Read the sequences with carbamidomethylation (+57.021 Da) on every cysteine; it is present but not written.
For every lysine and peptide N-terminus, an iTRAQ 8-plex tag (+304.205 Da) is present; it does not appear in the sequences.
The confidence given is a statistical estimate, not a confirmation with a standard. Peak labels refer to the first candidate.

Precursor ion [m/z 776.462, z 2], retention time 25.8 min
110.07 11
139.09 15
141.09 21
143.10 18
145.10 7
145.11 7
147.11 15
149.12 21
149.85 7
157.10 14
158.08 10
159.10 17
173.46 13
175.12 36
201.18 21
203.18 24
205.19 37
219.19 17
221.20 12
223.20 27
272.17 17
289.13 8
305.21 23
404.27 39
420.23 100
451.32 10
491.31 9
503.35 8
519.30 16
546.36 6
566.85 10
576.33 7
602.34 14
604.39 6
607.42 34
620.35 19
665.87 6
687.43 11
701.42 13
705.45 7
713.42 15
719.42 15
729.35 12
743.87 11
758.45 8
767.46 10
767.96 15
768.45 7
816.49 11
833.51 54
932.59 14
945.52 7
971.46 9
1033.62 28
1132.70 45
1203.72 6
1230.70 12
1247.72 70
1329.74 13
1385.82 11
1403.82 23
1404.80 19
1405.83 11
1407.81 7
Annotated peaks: 175.12 y_1, 607.42 y_2, 833.51 y_4, 932.59 y_5, 1033.62 y_6, 1132.70 y_7, 566.85 y_7++, 420.23 b_1, 519.30 b_2, 620.35 b_3, 719.42 b_4, 816.49 b_5, 945.52 b_6, 602.34 b_3-H2O, 701.42 b_4-H2O, 491.31 a_2, 767.46 p-H2O++, 767.96 p-NH3++
Peptide matches:
1) DVTVPEKR (confidence 99%)
Modifications: only the fixed ones | Chemical formula: C54[13C]14H118N18[15N]2O20 | Monoisotopic mass: 1550.9242 Da | Matched intensity: 39% | Bond coverage: 7 of 7 | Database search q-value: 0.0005 | Residues whose order the peaks leave open: none

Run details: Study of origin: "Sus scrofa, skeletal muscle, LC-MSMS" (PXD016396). Sample organism: Sus scrofa domesticus. Sample conditions: run type: fraction series; strain: Duroc x Landrace x Large White crossbred; material: longissimus dorsi skeletal muscle; multiplexed diets: control (1.31% lysine), lysine deficiency (0.83% lysine), lysine rescue, pooled reference; fraction: 10. Peptides were produced with trypsin as the protease. Instrument: Orbitrap Fusion, HCD.